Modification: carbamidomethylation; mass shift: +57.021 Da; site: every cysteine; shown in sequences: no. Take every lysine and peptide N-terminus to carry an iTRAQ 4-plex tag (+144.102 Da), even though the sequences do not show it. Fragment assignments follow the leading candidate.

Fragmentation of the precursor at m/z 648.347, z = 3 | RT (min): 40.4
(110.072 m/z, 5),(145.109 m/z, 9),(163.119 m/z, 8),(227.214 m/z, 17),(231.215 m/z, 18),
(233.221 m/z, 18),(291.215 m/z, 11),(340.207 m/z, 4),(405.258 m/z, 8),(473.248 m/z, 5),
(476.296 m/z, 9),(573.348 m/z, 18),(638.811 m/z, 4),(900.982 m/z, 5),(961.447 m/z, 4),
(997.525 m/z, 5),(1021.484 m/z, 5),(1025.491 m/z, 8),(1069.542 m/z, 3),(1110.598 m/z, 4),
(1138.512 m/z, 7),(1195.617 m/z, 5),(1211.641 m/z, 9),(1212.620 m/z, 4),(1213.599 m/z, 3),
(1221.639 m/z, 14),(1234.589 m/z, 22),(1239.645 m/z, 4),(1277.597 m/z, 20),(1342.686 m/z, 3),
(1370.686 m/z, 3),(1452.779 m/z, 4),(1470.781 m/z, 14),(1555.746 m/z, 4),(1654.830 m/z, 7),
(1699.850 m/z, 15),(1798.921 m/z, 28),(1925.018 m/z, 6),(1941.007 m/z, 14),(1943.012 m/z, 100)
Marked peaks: {"tag ion": 145.109, "y1": 291.215, "b2-H2O": 340.207, "y3": 405.258, "b3": 473.248, "y4": 476.296, "y5": 573.348, "y9": 1069.542, "a8": 1211.641, "b8-H2O": 1221.639, "b8": 1239.645, "a9": 1342.686, "b9": 1370.686, "y11-H2O": 1452.779, "y11": 1470.781, "y13": 1699.850, "precursor": 1943.012}
Call: VNDEKELTMPAGGK with a sodium ion in place of a proton (+21.982 Da) (unlocalised) (confidence 90%)
Protein match: Na(+)-translocating NADH-quinone reductase subunit F (nqrF, Q5F6X5)
Protein's organism: Neisseria gonorrhoeae

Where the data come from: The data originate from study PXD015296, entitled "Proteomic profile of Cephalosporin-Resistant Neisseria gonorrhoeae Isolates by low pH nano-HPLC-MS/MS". The sample under study is from Neisseria gonorrhoeae. Sample conditions: material: cells; medium: GC agar; time: 20 h growth; extract: whole-cell lysate, tryptic peptides; itraq channels: reference strain ATCC 49226 (114) and three cephalosporin-resistant clinical isolates (115, 116, 117). Cleaved with trypsin. Run on Q Exactive.